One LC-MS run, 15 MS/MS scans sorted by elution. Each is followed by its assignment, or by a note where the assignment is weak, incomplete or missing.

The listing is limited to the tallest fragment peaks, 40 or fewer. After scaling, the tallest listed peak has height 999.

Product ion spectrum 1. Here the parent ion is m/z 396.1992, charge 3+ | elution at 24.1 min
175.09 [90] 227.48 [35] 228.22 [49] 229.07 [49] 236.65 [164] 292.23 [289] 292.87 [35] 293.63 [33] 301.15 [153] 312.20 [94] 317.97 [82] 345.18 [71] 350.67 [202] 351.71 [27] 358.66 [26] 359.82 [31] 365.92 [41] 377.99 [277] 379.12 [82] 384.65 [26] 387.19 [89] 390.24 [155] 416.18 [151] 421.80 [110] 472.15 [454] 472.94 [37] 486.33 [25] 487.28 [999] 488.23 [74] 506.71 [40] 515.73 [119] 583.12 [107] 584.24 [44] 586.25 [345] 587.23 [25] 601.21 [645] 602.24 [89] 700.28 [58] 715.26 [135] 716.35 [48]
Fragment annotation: 175.09 y1 +R, 312.20 y2 +H, 472.15 y3 +C[Carbamidomethyl], 236.65 y3++, 601.21 y4 +E, 301.15 y4++, 700.28 y5 +V, 350.67 y5++, 421.80 y7++ +AA, 345.18 b1 +[TMT6plex]-D, 416.18 b2 +A, 487.28 b3 +A, 586.25 b4 +V, 715.26 b5 +E, 506.71 b7++ +C[Carbamidomethyl]H, 292.23 y4-H2O++, 390.24 precursor-H2O+++, 488.23 b3 isotope, 587.23 b4 isotope, 602.24 y4 isotope, 716.35 b5 isotope
Likeliest peptide: [TMT6plex]-DAAVEC[Carbamidomethyl]HR 0.99
PTMs: a TMT 6/10/11-plex tag on the N-terminus and carbamidomethylation on C6

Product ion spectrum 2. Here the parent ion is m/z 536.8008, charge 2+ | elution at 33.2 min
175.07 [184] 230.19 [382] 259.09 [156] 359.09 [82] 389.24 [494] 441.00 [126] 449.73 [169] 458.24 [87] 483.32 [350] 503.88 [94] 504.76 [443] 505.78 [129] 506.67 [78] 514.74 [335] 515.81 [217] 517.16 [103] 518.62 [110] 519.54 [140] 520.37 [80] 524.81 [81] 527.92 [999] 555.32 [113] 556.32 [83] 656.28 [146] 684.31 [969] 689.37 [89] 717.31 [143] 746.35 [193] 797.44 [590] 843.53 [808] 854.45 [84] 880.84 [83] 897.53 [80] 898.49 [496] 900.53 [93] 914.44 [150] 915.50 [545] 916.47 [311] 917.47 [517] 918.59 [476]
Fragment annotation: 175.07 y1 +R, 389.24 y3 +IT, 689.37 y6 +GNE, 746.35 y7 +G, 555.32 b4, 684.31 b5 +E, 797.44 b6 +I, 898.49 b7 +T, 259.09 y2-NH3, 656.28 a5, 527.92 precursor-H2O++
Likeliest peptide: [TMT6plex]-PGGNEITR 0.99
PTMs: a TMT 6/10/11-plex tag on the N-terminus

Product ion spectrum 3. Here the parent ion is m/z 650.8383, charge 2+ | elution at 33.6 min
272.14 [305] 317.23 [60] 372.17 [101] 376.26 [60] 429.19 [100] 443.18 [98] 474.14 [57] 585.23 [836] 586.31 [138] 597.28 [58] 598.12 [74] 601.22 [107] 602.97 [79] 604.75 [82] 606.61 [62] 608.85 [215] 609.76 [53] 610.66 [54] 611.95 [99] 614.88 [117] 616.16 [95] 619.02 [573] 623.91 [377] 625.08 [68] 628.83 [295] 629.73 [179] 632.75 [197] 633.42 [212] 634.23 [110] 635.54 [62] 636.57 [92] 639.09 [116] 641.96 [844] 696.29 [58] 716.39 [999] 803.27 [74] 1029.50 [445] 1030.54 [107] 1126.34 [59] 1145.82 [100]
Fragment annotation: 272.14 y2 +PR, 585.23 y5 +SPE, 443.18 y8++ +GQD, 317.23 b1 +[TMT6plex]-S, 601.22 b4 +VGQ, 716.39 b5 +D, 803.27 b6 +S, 1029.50 b8 +PE, 641.96 precursor-H2O++, 586.31 y5 isotope, 1030.54 b8 isotope
Likeliest peptide: [TMT6plex]-SVGQDSPEPR 0.99
PTMs: a TMT 6/10/11-plex tag on the N-terminus

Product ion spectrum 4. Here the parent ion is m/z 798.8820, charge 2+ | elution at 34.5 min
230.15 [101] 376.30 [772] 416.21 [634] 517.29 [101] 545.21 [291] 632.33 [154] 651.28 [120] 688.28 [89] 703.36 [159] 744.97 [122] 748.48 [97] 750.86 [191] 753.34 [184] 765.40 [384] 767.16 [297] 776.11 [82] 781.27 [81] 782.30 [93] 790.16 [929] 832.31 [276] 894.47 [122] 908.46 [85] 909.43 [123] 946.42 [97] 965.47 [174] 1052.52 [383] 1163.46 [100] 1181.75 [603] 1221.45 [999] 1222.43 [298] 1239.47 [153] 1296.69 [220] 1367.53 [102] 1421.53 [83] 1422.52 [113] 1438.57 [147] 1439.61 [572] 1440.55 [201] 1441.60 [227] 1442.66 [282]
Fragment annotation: 376.30 y1 +K[TMT6plex], 651.28 y3 +C[Carbamidomethyl]D, 765.40 y4 +N, 894.47 y5 +E, 965.47 y6 +A, 1052.52 y7 +S, 1181.75 y8 +E, 1296.69 y9 +D, 416.21 b2 +[TMT6plex]-AD, 545.21 b3 +E, 632.33 b4 +S, 703.36 b5 +A, 832.31 b6 +E, 946.42 b7 +N, 1221.45 b9 +C[Carbamidomethyl]D, 1163.46 y8-H2O, 517.29 a3, 790.16 precursor-H2O++, 1222.43 b9 isotope
Likeliest peptide: [TMT6plex]-ADESAENC[Carbamidomethyl]DK[TMT6plex] 0.99
PTMs: a TMT 6/10/11-plex tag on the N-terminus, carbamidomethylation on C8 and a TMT 6/10/11-plex tag on K10

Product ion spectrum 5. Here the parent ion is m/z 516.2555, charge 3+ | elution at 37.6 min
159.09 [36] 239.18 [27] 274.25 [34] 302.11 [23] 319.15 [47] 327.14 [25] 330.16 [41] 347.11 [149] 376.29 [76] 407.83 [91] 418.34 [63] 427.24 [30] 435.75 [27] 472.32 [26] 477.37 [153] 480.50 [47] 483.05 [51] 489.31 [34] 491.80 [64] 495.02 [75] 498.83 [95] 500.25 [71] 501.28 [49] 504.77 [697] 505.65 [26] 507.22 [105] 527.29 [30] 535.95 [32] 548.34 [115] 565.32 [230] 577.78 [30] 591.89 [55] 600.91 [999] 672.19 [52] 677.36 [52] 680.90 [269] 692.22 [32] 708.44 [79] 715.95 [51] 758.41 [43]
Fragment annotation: 376.29 y1 +K[TMT6plex], 477.37 y2 +T, 239.18 y2++, 548.34 y3 +A, 677.36 y4 +E, 407.83 y5++ +H, 472.32 y6++ +E, 565.32 y8++ +VS, 600.91 y9++ +A, 680.90 y10++ +C[Carbamidomethyl], 347.11 b2 +WC[Carbamidomethyl], 435.75 b7++, 319.15 a2, 507.22 y7-NH3++ or y7-H2O++
Likeliest peptide: WC[Carbamidomethyl]AVSEHEATK[TMT6plex] 0.99
PTMs: carbamidomethylation on C2 and a TMT 6/10/11-plex tag on K11

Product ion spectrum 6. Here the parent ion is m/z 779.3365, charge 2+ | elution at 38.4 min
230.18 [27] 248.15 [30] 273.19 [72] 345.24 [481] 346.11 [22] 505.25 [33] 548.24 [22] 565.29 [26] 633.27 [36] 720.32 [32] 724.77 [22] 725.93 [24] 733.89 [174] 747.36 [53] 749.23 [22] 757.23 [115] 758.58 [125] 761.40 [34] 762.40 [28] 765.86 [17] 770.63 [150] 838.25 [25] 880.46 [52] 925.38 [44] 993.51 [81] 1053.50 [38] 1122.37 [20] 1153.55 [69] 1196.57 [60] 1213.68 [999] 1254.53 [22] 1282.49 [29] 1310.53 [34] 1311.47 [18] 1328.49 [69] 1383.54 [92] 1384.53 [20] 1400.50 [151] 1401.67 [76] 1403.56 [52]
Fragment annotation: 565.29 y4, 838.25 y6 +C[Carbamidomethyl]L, 925.38 y7 +S, 1053.50 y8 +Q, 1213.68 y9 +C[Carbamidomethyl], 345.24 b1 +[TMT6plex]-N[Deamidated], 505.25 b2 +C[Carbamidomethyl], 633.27 b3 +Q, 720.32 b4 +S, 880.46 b5 +C[Carbamidomethyl], 993.51 b6 +L, 1153.55 b7 +C[Carbamidomethyl], 1254.53 b8 +T, 1383.54 b9 +E, 548.24 y4-NH3, 1196.57 y9-NH3, 770.63 precursor-H2O++, 1384.53 b9 isotope
Likeliest peptide: [TMT6plex]-N[Deamidated]C[Carbamidomethyl]QSC[Carbamidomethyl]LC[Carbamidomethyl]TER 0.99
PTMs: a TMT 6/10/11-plex tag on the N-terminus, deamidation on N1, carbamidomethylation on C2, carbamidomethylation on C5 and carbamidomethylation on C7

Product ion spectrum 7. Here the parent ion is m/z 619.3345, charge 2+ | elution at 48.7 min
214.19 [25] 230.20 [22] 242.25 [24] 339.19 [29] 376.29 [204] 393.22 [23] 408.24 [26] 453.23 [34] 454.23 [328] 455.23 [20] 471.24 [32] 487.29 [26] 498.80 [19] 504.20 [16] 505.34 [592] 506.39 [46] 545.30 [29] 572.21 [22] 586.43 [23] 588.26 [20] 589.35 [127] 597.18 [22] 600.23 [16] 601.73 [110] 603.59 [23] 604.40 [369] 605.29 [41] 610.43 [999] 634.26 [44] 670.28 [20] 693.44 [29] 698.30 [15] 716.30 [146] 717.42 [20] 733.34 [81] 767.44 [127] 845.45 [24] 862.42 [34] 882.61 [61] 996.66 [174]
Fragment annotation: 376.29 y1 +K[TMT6plex], 505.34 y2 +E, 604.40 y3 +V, 767.44 y4 +Y, 882.61 y5 +D, 996.66 y6 +N, 242.25 b2 +QI, 471.24 b4 +ND, 634.26 b5 +Y, 733.34 b6 +V, 862.42 b7 +E, 487.29 y2-H2O, 586.43 y3-H2O, 339.19 b3-NH3, 453.23 b4-H2O, 454.23 b4-NH3, 716.30 b6-NH3, 845.45 b7-NH3, 214.19 a2, 610.43 precursor-H2O++, 455.23 b4-NH3 isotope, 506.39 y2 isotope, 605.29 y3 isotope, 717.42 b6-NH3 isotope
Likeliest peptide: QINDYVEK[TMT6plex] 0.99
PTMs: a TMT 6/10/11-plex tag on K8

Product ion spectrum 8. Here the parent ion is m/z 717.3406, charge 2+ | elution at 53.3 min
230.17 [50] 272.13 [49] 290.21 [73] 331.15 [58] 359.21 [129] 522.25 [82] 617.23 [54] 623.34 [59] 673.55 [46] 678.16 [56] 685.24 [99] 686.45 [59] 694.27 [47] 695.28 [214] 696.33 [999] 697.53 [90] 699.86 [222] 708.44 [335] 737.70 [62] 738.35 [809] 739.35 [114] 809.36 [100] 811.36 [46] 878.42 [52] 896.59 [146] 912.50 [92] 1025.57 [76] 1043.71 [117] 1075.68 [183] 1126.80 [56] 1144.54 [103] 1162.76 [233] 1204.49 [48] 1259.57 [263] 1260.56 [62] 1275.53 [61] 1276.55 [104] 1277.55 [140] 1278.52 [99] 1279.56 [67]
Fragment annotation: 290.21 y2 +N[Deamidated]R, 696.33 y6, 811.36 y7 +D, 912.50 y8 +T, 359.21 b1 +[TMT6plex]-E, 522.25 b2 +Y, 623.34 b3 +T, 738.35 b4 +D, 809.36 b5 +A, 896.59 b6 +S, 1144.54 b8 +FT, 1259.57 b9 +N[Deamidated], 272.13 y2-H2O, 878.42 b6-H2O, 1025.57 b7-H2O, 331.15 a1, 708.44 precursor-H2O++, 697.53 y6 isotope, 739.35 b4 isotope, 1260.56 b9 isotope
Likeliest peptide: [TMT6plex]-EYTDASFTN[Deamidated]R 0.99
PTMs: a TMT 6/10/11-plex tag on the N-terminus and deamidation on N9

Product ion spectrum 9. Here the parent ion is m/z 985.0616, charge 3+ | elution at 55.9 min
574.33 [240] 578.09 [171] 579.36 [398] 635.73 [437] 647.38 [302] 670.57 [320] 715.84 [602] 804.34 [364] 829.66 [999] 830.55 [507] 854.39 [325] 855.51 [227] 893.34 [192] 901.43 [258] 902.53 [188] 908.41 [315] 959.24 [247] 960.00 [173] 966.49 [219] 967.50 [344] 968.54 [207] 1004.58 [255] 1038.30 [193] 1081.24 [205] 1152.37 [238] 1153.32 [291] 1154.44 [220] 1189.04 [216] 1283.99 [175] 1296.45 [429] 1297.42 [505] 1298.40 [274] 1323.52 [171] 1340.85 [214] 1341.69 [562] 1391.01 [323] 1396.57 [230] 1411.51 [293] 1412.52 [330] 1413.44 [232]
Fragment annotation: 908.41 y7, 1152.37 y9 +DE, 1296.45 y11 +GS, 1411.51 y12 +D, 579.36 b3 +[TMT6plex]-HLV, 854.39 b5 +C[Carbamidomethyl]N[Deamidated], 578.09 b8++ +GDQ, 635.73 b9++ +D, 829.66 b12++ +C[Carbamidomethyl]LD, 901.43 b14++ +GS, 959.24 b15++ +D, 1081.24 b17++ +ED, 1340.85 b21++, 1412.52 b10-NH3, 893.34 b6-H2O or b14-NH3++, 855.51 b5 isotope, 1413.44 b10-NH3 isotope
Likeliest peptide: [TMT6plex]-HLVC[Carbamidomethyl]N[Deamidated]GDQDC[Carbamidomethyl]LDGSDEDDC[Carbamidomethyl]EDVR 0.90
PTMs: a TMT 6/10/11-plex tag on the N-terminus, carbamidomethylation on C4, deamidation on N5, carbamidomethylation on C10 and carbamidomethylation on C19

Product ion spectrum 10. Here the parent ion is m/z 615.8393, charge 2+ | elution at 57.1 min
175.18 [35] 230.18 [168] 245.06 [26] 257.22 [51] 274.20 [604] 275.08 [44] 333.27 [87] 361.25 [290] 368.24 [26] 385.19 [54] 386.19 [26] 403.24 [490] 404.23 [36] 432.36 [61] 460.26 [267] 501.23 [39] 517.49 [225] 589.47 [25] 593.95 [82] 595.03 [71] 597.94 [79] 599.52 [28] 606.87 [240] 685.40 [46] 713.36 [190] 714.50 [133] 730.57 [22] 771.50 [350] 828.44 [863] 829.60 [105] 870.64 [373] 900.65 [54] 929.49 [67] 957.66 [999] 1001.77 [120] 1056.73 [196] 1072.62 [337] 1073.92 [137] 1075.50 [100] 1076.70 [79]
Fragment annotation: 175.18 y1 +R, 274.20 y2 +V, 403.24 y3 +E, 771.50 y7, 870.64 y8 +V, 361.25 b1 +[TMT6plex]-M, 460.26 b2 +V, 517.49 b3 +G, 713.36 b5 +PV, 828.44 b6 +D, 957.66 b7 +E, 1056.73 b8 +V, 257.22 y2-NH3, 385.19 y3-H2O, 501.23 y4-NH3, 599.52 y5-H2O, 333.27 a1, 432.36 a2, 685.40 a5, 929.49 a7, 606.87 precursor-H2O++, 404.23 y3 isotope, 829.60 b6 isotope
Likeliest peptide: [TMT6plex]-MVGPVDEVR 0.99
PTMs: a TMT 6/10/11-plex tag on the N-terminus

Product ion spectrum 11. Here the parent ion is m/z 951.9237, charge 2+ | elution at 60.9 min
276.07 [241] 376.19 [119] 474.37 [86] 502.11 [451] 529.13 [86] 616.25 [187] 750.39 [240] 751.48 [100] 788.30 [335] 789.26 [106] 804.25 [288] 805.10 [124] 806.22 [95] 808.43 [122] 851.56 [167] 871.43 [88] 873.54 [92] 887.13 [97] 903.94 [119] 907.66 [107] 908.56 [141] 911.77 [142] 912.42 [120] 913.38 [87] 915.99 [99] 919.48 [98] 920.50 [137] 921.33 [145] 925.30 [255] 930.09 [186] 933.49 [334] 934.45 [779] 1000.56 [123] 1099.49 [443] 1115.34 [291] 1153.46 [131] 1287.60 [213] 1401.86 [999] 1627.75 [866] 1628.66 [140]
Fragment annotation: 276.07 y2 +PC[Carbamidomethyl], 502.11 y4 +PE, 616.25 y5 +N, 804.25 y7 +ST, 1115.34 y10 +PDV, 788.30 b5, 1000.56 b7 +PD, 1099.49 b8 +V, 1287.60 b10 +ST, 1627.75 b13 +NPE, 789.26 b5 isotope, 805.10 y7 isotope, 1628.66 b13 isotope
Likeliest peptide: [TMT6plex]-EAPTC[Carbamidomethyl]PDVSTNPEPC[Carbamidomethyl] 0.90
PTMs: a TMT 6/10/11-plex tag on the N-terminus, carbamidomethylation on C5 and carbamidomethylation on C15

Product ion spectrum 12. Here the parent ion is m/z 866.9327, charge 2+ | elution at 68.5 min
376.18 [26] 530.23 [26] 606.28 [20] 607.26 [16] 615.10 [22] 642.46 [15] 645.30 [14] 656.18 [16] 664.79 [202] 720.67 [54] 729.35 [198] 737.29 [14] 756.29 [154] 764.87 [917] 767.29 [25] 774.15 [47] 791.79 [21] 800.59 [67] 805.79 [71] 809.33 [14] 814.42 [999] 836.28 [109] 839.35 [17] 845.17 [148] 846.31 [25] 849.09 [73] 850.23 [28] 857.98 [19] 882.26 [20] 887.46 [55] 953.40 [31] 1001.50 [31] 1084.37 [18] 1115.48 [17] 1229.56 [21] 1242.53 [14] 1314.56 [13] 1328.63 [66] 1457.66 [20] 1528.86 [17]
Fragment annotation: 530.23 b3 +[TMT6plex]-NSV, 645.30 b4 +D, 887.46 b6 +EL, 1001.50 b7 +N, 1115.48 b8 +N, 1229.56 b9 +N, 1328.63 b10 +V, 1457.66 b11 +E, 756.29 b5-H2O
Likeliest peptide: [TMT6plex]-NSVDELNNNVEAVS 0.90
PTMs: a TMT 6/10/11-plex tag on the N-terminus

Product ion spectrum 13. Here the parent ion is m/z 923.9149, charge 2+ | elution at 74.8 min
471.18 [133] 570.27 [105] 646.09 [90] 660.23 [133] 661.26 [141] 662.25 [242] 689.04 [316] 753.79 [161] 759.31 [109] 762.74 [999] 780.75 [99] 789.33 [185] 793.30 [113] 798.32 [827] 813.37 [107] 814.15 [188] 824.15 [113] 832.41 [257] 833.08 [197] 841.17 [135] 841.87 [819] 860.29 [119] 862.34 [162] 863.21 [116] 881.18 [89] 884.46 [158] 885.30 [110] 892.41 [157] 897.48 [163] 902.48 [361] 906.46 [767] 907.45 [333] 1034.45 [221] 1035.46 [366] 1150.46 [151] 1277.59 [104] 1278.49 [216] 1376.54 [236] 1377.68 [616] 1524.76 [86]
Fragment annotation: 471.18 y4, 570.27 y5 +V, 813.37 y7 +DQ, 884.46 y8 +A, 646.09 b4, 862.34 b6 +TD, 1034.45 b8 +TA, 1277.59 b10 +DQ, 1376.54 b11 +V, 885.30 y8 isotope
Likeliest peptide: [TMT6plex]-ETADTDTADQVM[Oxidation]ASF 0.90
PTMs: a TMT 6/10/11-plex tag on the N-terminus and oxidation on M12

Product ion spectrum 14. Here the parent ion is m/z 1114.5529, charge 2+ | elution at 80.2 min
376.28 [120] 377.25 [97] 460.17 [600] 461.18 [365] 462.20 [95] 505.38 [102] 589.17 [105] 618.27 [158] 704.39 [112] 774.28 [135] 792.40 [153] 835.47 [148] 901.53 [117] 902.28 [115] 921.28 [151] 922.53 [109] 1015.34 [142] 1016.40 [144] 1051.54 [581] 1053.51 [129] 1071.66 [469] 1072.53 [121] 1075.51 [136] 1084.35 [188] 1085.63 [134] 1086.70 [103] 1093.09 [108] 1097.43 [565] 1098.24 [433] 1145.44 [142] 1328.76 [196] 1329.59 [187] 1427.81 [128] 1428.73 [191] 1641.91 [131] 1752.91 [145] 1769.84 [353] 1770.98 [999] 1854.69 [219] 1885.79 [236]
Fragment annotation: 376.28 y1 +K[TMT6plex], 505.38 y2 +E, 618.27 y3 +L, 921.28 y6 +SSE, 1084.35 y7 +Y, 460.17 b2 +[TMT6plex]-DN[Deamidated], 589.17 b3 +E, 901.53 b6 +NVV, 1015.34 b7 +N, 774.28 a5
Likeliest peptide: [TMT6plex]-DN[Deamidated]ENVVNEYSSELEK[TMT6plex] 0.70; else [TMT6plex]-DNENVVN[Deamidated]EYSSELEK[TMT6plex] 0.20
The fragments leave the site open.

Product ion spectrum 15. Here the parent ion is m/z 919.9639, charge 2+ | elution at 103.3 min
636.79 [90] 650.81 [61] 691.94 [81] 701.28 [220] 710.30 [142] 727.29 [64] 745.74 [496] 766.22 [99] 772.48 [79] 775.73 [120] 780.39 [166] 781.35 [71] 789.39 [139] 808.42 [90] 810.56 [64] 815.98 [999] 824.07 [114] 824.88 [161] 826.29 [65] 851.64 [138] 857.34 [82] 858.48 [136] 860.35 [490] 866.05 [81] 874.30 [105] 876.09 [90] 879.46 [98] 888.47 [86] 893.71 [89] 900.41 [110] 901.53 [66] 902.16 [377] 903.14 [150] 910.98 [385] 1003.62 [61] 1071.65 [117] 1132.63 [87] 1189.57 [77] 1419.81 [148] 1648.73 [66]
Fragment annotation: 727.29 b5, 874.30 b6 +F, 1003.62 b7 +E, 1132.63 b8 +E, 1189.57 b9 +G, 1419.81 b11 +TE, 1648.73 b14 +ASA, 910.98 precursor-H2O++
Likeliest peptide: [TMT6plex]-AVLDVFEEGTEASAAT 0.90
PTMs: a TMT 6/10/11-plex tag on the N-terminus

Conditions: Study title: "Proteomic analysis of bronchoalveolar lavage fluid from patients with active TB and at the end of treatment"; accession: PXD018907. The material is from Homo sapiens. Recorded for this sample: material: bronchoalveolar lavage fluid supernatant; mixed groups: active TB pretreatment and end of treatment in one TMT set; extract: albumin and IgG depleted, C18 StageTip fractionated peptides; fraction: fraction 1. Enzyme: trypsin. Spectra were acquired by CID fragmentation; the instrument was Orbitrap Fusion Lumos. The fragment scans are low resolution (about ±0.5 m/z).